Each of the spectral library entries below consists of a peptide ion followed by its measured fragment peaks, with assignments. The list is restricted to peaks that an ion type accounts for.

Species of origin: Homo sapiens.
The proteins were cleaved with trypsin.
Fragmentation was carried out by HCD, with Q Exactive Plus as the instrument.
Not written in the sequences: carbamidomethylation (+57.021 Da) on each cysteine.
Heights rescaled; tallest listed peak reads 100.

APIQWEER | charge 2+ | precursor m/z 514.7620
mz=141.10; rel=22; ion=a2
mz=159.09; rel=5; ion=immonium W
mz=169.10; rel=30; ion=b2
mz=175.12; rel=14; ion=y1
mz=183.15; rel=27; ion=int(PI-CO)
mz=211.14; rel=11; ion=int(PI)
mz=242.15; rel=4; ion=int(IQ)
mz=282.18; rel=5; ion=b3
mz=304.16; rel=16; ion=y2
mz=339.20; rel=11; ion=int(PIQ)
mz=365.17; rel=5; ion=y5-H2O 2+
mz=410.24; rel=6; ion=b4
mz=433.20; rel=12; ion=y3
mz=470.73; rel=5; ion=y7-NH3 2+
mz=479.24; rel=51; ion=y7 2+
mz=619.28; rel=63; ion=y4
mz=729.33; rel=15; ion=y5-H2O
mz=730.32; rel=18; ion=y5-NH3
mz=747.34; rel=100; ion=y5
mz=860.43; rel=74; ion=y6
mz=957.48; rel=13; ion=y7
Assignment confidence: 99%

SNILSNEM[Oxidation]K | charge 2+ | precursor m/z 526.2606
mz=129.10; rel=9; ion=y1-H2O
mz=147.11; rel=3; ion=y1
mz=174.09; rel=6; ion=a2
mz=185.06; rel=9; ion=b2-NH3
mz=202.08; rel=100; ion=b2
mz=230.15; rel=4; ion=y2-CH4SO
mz=287.17; rel=6; ion=a3
mz=294.15; rel=12; ion=y2
mz=298.14; rel=3; ion=b3-NH3
mz=315.17; rel=29; ion=b3
mz=428.25; rel=3; ion=b4
mz=473.24; rel=3; ion=y4-CH4SO
mz=537.24; rel=8; ion=y4
mz=560.27; rel=30; ion=y5-CH4SO
mz=624.27; rel=70; ion=y5
mz=673.35; rel=38; ion=y6-CH4SO
mz=719.34; rel=4; ion=y6-H2O
mz=737.35; rel=69; ion=y6
mz=786.44; rel=17; ion=y7-CH4SO
mz=850.43; rel=26; ion=y7
Assignment confidence: 90%

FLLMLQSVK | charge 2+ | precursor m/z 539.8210
mz=120.08; rel=53; ion=immonium F
mz=147.11; rel=8; ion=y1
mz=233.16; rel=80; ion=a2
mz=261.16; rel=51; ion=b2
mz=333.21; rel=8; ion=y3
mz=374.24; rel=7; ion=b3
mz=574.36; rel=26; ion=y5
mz=705.39; rel=47; ion=y6
mz=818.48; rel=100; ion=y7
mz=931.57; rel=14; ion=y8
Assignment confidence: 99%

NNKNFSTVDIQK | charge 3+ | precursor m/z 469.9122
mz=120.08; rel=100; ion=immonium F
mz=129.10; rel=56; ion=y1-H2O
mz=130.09; rel=23; ion=y1-NH3
mz=147.11; rel=48; ion=y1
mz=229.09; rel=11; ion=b2
mz=257.16; rel=41; ion=y2-H2O
mz=258.14; rel=71; ion=y2-NH3
mz=275.17; rel=64; ion=y2
mz=298.14; rel=12; ion=int(TVD-H2O)
mz=316.15; rel=25; ion=int(TVD)
mz=388.25; rel=25; ion=y3
mz=403.18; rel=29; ion=int(STVD)
mz=454.20; rel=11; ion=b4-NH3
mz=503.28; rel=80; ion=y4
mz=602.35; rel=44; ion=y5
mz=618.30; rel=13; ion=b5
mz=703.40; rel=47; ion=y6
mz=790.43; rel=20; ion=y7
Assignment confidence: 99%